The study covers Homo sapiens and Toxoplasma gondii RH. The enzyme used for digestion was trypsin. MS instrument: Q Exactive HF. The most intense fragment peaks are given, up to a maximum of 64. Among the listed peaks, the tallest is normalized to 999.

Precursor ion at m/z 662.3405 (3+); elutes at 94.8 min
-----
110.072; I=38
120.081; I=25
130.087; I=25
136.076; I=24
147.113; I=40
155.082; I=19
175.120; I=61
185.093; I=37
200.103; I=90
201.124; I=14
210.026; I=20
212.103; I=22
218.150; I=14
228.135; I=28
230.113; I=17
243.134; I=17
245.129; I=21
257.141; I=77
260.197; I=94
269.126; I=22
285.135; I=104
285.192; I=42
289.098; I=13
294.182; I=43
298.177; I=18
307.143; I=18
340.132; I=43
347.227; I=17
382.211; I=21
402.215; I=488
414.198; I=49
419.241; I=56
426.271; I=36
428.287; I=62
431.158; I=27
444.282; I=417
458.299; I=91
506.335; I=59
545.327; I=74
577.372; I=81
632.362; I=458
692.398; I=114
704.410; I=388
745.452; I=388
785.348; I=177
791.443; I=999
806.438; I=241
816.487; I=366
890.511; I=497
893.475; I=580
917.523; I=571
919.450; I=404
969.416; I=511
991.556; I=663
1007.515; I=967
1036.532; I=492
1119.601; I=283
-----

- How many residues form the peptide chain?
  19 residues long.

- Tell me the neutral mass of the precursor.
  That works out to 1984.000 Da: (m/z − 1.00728) × 3.

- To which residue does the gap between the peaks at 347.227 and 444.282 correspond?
  A difference of 97.055 is observed; it matches proline (P), residue mass 97.053.

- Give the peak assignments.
  y1 +K 147.113
y2 +L 260.197
y3 +S 347.227
y4 +P 444.282
y5 +T 545.327
y6 +S 632.362
y7 +I 745.452
y8 +A 816.487
y9 +T 917.523
b9 969.416
y1-NH3 130.087
y4-H2O 426.271
int. PSL 298.177
H immonium 110.072

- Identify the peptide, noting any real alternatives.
  GVLEGHTDC(cam)VTAISTPSLK, firm, 99%

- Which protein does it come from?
  Guanine nucleotide-binding protein (BN1205_037410, A0A0F7VB49, Toxoplasma gondii), residues 11 to 29.

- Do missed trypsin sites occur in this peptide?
  It has none.

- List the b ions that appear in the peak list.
  b9.

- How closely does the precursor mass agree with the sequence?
  m/z (calc) = 662.3385; error = +3.1 ppm.